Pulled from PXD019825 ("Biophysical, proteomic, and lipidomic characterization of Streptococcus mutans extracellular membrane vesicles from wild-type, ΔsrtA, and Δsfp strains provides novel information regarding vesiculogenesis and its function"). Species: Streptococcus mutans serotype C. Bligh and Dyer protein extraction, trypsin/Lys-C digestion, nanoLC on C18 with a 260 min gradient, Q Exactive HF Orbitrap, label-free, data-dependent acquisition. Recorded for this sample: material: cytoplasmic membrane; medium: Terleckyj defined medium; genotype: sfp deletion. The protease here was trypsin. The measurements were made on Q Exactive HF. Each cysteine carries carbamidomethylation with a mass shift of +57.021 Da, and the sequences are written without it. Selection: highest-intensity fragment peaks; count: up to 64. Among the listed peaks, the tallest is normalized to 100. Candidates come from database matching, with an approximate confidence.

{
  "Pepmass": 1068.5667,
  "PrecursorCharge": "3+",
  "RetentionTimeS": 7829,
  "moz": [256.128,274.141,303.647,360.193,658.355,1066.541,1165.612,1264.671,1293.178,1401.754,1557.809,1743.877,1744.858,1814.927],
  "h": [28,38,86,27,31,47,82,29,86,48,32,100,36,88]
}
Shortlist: {"TLTATMPVYLNALAGEGVHVVTVNEYLATR": "fairly confident"}
Theoretical neutral mass: 3202.6696 Da
Precursor error: +2.7 ppm
Share of listed intensity explained: 67%
Bonds covered: 8 of 29
Protein's organism: Streptococcus mutans
Assigned peaks: y9 at 1066.541, y10 +V at 1165.612, y11 +V at 1264.671, y12 +H at 1401.754, y14 +GV at 1557.809, y16 +GE at 1743.877, y17 +A at 1814.927, y24++ at 1293.178